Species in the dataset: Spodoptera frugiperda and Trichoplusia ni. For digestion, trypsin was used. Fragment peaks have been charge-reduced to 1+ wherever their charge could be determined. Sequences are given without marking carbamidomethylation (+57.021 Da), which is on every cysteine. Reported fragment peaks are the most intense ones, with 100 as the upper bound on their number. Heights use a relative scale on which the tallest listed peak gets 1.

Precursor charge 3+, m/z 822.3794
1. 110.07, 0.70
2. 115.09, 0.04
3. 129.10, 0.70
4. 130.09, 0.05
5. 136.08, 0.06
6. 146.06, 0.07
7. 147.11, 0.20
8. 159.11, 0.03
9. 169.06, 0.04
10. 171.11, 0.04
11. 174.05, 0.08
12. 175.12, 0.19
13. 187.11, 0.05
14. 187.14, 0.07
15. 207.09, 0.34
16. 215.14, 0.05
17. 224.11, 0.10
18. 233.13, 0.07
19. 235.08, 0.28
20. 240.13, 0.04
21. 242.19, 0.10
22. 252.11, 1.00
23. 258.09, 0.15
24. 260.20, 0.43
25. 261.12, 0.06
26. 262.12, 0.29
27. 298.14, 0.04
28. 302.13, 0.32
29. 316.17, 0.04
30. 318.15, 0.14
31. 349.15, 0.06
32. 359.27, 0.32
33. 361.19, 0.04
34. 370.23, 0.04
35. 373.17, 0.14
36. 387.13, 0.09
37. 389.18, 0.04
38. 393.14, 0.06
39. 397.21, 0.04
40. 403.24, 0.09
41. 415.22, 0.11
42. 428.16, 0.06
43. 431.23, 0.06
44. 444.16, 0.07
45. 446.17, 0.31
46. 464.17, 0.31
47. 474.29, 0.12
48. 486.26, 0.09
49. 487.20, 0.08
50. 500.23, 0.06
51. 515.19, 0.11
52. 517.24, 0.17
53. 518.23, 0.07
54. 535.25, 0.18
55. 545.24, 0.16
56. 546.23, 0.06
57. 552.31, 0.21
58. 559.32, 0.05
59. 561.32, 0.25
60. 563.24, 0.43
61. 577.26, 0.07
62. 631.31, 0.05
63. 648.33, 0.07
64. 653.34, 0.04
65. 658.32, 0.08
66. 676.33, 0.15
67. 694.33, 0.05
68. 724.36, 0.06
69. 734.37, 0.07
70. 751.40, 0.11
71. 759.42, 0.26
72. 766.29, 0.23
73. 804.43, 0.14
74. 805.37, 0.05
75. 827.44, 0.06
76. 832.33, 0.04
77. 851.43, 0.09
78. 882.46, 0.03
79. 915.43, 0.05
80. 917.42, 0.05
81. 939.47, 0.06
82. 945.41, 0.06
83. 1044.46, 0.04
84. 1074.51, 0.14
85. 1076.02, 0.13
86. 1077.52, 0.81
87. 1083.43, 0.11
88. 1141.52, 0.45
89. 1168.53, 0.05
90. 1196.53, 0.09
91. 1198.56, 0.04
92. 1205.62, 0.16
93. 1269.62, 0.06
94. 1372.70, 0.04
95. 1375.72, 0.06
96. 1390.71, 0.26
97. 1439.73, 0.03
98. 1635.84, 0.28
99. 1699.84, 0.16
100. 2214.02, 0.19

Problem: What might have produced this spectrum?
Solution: HNPCEGAPYGIKPETM(+15.99)DTYIR (confidence 0.99)

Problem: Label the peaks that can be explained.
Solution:
b2	252.11
y9-CH4SO	1077.52
immonium H	110.07
y9	1141.52
y14-CH4SO	1635.84
b2-NH3	235.08
b7	766.29
y4	552.31
y1	175.12
y19	2214.02
y10-CH4SO	1205.62
y14	1699.84
int. PYG	318.15
b10	1083.43
int. PCEGA	515.19
a2	224.11
b11	1196.53
y7-CH4SO	851.43
int. PCE	387.13
int. PCEG	444.16
y10	1269.62
immonium Y	136.08
y12-CH4SO	1375.72
int. PYGI	431.23
y7	915.43
int. GAPY	389.18
y12	1439.73

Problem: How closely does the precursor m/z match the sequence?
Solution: The theoretical m/z is 822.3790, which gives an error of +0.5 ppm.

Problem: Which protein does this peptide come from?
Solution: Phosphatidylinositol 3-kinase catalytic subunit type 3 (LOC118273803, A0A9R0DB57, Spodoptera frugiperda), residues 740 to 760; the same sequence is also encoded elsewhere (other genes: 2).

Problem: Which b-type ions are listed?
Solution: b2, b7, b10 and b11.